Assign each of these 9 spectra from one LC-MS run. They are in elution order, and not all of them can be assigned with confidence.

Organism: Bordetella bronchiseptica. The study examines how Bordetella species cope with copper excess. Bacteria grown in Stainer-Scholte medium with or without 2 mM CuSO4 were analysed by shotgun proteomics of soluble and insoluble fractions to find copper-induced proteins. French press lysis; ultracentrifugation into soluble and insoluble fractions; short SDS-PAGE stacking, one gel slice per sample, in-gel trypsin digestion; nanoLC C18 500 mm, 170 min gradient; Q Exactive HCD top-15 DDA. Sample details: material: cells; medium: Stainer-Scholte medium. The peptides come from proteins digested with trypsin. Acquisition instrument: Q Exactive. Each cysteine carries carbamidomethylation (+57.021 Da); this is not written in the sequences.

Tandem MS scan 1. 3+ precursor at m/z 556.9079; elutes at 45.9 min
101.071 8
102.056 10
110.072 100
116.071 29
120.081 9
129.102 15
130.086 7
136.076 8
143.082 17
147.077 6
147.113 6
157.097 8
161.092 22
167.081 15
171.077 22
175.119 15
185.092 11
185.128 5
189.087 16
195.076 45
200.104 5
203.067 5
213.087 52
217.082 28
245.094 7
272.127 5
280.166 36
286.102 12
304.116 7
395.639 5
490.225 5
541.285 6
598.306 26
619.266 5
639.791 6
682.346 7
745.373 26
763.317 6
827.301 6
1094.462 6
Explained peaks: no ion series assigned
Proposed peptides: no confident match
Neutral mass: 1667.702 Da

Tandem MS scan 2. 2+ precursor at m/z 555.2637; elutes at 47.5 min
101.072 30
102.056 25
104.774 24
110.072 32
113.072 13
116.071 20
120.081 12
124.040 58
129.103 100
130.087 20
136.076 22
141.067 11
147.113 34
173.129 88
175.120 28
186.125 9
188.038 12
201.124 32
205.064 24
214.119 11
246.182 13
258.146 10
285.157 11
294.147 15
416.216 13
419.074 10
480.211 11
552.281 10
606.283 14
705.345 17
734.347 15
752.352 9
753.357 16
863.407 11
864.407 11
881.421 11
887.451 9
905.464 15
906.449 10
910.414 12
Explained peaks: imm(Q) = 101.07 | imm(E) = 102.06 | y1-H2O = 129.10 | y1-NH3 = 130.09 | b2-CH4SO = 141.07 | y1 = 147.11 | b2 = 205.06 | y2 = 246.18 | y6 = 705.35 | y8-H2O = 887.45 | y8 = 905.46
Proposed peptides:
#1 GM[Oxidation]SLSEQDVK	medium, 75%
Neutral mass: 1108.513 Da

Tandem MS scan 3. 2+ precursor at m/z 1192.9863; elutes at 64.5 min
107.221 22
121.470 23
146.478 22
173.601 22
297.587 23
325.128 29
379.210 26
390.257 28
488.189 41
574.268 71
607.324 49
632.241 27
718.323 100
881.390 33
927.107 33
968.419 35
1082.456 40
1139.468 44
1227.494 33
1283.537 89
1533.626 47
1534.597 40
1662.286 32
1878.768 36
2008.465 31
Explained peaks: no ion series assigned
Proposed peptides: no reliable match
Neutral mass: 2383.958 Da
Seems to contain ions of: GGGGGGYGSGGSSYGSGGGSYGSGGGGGGGR/2 at m/z 1192.48, with y8 = 574.27 | y10 = 718.32 | y11 = 881.39 | y12 = 968.42 | y14 = 1082.46 | y17 = 1283.54 | y19 = 1533.63 | y24 = 1878.77

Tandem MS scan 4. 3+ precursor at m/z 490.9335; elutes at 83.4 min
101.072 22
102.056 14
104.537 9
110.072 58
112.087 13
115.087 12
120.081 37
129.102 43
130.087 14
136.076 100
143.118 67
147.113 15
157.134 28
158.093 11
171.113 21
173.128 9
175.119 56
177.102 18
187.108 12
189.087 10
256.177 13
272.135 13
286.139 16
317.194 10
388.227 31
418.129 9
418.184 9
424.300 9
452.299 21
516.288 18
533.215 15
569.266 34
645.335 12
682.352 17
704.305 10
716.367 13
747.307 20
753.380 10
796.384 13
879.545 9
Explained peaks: a2 = 101.07 | imm(R-NH3) = 112.09 | y1-NH3 = 158.09 | y1 = 175.12
Proposed peptides:
#1 AGAAAGRASAARDGLR	low, 60%
Neutral mass: 1469.779 Da
Probable second peptide in the scan: RDPAELAAEQAAAR/3 at m/z 490.25, with b2 = 272.14 | y3 = 317.19 | y4 = 388.23 | y5 = 516.29 | b5 = 569.27 | y6 = 645.34 | b6 = 682.35 | y7 = 716.37

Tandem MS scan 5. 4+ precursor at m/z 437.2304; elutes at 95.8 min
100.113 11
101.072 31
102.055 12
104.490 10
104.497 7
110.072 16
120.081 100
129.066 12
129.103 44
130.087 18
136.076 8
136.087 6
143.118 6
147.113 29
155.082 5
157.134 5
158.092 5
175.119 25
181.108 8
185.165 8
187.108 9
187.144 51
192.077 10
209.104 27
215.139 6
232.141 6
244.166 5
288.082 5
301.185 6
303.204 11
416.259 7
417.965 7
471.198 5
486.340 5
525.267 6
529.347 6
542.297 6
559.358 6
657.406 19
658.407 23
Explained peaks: no ion series assigned
Proposed peptides: no confident match
Neutral mass: 1744.892 Da

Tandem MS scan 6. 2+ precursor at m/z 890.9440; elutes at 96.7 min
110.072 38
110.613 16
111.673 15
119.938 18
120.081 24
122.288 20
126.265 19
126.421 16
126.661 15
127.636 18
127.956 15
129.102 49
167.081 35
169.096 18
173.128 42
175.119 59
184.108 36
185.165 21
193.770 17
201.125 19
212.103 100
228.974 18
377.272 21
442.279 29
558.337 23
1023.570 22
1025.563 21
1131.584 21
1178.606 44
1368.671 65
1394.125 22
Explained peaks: no ion series assigned
Proposed peptides: no reliable match
Neutral mass: 1779.873 Da

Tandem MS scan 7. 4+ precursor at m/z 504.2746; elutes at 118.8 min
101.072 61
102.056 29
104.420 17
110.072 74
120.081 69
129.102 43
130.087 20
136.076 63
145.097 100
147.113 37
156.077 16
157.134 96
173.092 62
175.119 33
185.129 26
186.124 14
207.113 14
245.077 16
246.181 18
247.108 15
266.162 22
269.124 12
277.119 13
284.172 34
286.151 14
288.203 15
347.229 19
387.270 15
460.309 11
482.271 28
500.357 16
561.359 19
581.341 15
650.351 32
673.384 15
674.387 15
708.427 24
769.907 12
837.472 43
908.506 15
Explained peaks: imm(Q) = 101.07 | imm(H) = 110.07 | y1-H2O = 129.10 | y1-NH3 = 130.09 | imm(Y) = 136.08 | y1 = 147.11 | a2 = 157.13 | b2 = 185.13 | y2-H2O = 266.16 | y2 = 284.17 | y14(2+) = 769.91 | y8-NH3 = 837.47
Proposed peptides:
#1 ALQYAIDNDRASVTLVHK	low, 60%
Neutral mass: 2013.069 Da

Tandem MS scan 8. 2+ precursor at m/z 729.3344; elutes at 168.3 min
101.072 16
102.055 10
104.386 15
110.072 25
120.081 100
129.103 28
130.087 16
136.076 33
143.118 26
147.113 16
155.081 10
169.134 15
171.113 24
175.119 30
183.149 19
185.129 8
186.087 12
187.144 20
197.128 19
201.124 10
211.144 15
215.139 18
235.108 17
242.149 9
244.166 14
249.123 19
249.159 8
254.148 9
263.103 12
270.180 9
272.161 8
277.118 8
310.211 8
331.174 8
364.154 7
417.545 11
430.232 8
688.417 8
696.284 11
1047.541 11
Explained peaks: no ion series assigned
Proposed peptides: unknown
Neutral mass: 1456.654 Da

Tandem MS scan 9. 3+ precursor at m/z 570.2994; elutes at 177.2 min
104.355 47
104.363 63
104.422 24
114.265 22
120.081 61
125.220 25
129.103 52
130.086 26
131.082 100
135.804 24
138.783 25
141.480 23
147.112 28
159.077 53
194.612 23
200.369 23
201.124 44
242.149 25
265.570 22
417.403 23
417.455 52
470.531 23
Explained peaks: no ion series assigned
Proposed peptides: unknown
Neutral mass: 1707.876 Da